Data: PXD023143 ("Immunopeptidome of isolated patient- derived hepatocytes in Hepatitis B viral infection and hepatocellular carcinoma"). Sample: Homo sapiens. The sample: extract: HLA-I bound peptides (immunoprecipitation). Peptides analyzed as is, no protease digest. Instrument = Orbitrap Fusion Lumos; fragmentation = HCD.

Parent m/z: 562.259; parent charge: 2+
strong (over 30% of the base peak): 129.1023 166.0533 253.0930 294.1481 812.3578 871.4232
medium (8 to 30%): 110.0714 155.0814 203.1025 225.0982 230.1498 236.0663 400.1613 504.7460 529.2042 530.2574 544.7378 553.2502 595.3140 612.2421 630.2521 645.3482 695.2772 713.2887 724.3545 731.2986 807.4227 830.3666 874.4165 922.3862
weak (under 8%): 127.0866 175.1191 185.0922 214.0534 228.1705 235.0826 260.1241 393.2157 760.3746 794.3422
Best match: DHFETTVKM[Oxidation] (secure, 99%)
PTMs: oxidation on M9
Intensity explained: 73%
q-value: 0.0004
Protein: Endoplasmic reticulum aminopeptidase 2 (ERAP2, Q6P179)
Position in protein: 251-259
Taxon: Homo sapiens
Neutral mass: 1122.503 Da
Identified fragments: 166.05 is y1+, 294.15 is y2+, 393.22 is y3+, 595.31 is y5+, 724.35 is y6+, 871.42 is y7+, 504.75 is y8++, 253.09 is b2+, 400.16 is b3+, 529.20 is b4+, 630.25 is b5+, 731.30 is b6+, 830.37 is b7+, 230.15 is y2-CH4SO+, 807.42 is y7-CH4SO+, 235.08 is b2-H2O+, 612.24 is b5-H2O+, 713.29 is b6-H2O+, 812.36 is b7-H2O+, 225.10 is a2+, 530.26 is parent-CH4SO++, 553.25 is parent-H2O++, 185.09 is int. TT-H2O, 203.10 is int. TT, 228.17 is int. VK, 110.07 is imm H